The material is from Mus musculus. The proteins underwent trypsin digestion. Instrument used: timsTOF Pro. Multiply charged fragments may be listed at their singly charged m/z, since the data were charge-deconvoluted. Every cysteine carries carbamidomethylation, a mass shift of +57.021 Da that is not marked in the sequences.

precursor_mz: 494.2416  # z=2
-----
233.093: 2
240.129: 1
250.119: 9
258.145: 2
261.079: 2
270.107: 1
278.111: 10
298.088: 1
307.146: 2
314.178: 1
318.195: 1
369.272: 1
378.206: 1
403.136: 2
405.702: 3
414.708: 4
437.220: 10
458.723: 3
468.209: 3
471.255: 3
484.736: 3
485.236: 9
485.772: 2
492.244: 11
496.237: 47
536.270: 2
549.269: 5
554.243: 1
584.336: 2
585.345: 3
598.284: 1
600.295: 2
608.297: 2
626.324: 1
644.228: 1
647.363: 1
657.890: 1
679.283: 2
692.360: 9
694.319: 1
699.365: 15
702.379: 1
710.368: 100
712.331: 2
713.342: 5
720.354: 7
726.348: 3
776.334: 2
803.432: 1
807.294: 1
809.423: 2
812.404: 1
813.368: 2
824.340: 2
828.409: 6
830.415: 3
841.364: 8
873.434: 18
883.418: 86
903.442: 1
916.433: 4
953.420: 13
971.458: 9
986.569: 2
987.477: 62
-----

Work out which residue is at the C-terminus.
Residue: lysine (K).

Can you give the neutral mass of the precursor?
Mass (neutral) 986.469 Da, computed as (m/z − 1.00728) × 2.

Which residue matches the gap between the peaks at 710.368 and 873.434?
The spacing of 163.066 matches tyrosine (Y), whose residue mass is 163.063.

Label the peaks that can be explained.
250.119,a2
258.145,y2-18
278.111,b2
437.220,y6^2
485.236,prec-18^2
492.244,b3
496.237,y4
549.269,b4
598.284,internal YK[hydroxyisobutyryl]GY
692.360,y5-18
694.319,b5-18
710.368,y5
712.331,b5
824.340,b6-17
841.364,b6
873.434,y6
987.477,prec

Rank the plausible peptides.
NYK[hydroxyisobutyryl]GYEK
Estimated confidence: 90%
Competing matches: n/a